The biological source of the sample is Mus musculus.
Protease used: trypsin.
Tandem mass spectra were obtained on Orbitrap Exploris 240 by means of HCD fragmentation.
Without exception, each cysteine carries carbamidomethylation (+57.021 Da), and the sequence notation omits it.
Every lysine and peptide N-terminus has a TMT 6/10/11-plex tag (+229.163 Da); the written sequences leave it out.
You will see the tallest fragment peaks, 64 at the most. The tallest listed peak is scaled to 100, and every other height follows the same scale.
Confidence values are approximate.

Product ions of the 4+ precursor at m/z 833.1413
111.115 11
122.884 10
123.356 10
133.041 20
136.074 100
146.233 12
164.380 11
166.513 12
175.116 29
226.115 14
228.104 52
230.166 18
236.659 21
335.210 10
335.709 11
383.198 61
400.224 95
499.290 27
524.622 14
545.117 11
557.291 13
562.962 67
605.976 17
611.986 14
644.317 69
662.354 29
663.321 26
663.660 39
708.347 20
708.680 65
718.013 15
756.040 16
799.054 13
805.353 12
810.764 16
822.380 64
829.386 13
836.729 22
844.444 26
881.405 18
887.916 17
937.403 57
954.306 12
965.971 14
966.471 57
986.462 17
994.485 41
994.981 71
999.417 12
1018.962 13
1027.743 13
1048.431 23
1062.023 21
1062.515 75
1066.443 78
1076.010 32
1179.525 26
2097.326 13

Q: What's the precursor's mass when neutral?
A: Computed: 3328.536 Da. Method: (m/z − 1.00728) × 4.

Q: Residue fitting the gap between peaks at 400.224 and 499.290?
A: The observed gap, 99.066, agrees with the residue mass of valine (V), 99.068.

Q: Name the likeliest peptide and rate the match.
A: RNPTCLGKGEDEDGYIEDCYVPQR (0.99)

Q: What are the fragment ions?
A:
133.041	imm C(cam)
136.074	imm Y
175.116	y1
226.115	int. PQ
230.166	tag ion
383.198	y3-NH3
400.224	y3
499.290	y4
524.622	b10^3
562.962	b11^3
605.976	b12^3
644.317	b13^3
662.354	y5
663.321	b14^3
663.660	b14^3 M+1
805.353	y6-NH3
822.380	y6
836.729	b18^3
937.403	y7
965.971	b13^2
994.485	b14^2
994.981	b14^2 M+1
1048.431	y8-H2O
1066.443	y8
1076.010	b15^2
1179.525	y9

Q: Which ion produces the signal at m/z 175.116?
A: What appears at m/z 175.116 is y1, namely the last residue (R), charge 1+.

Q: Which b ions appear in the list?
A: b10, b11, b12, b13, b14, b15 and b18.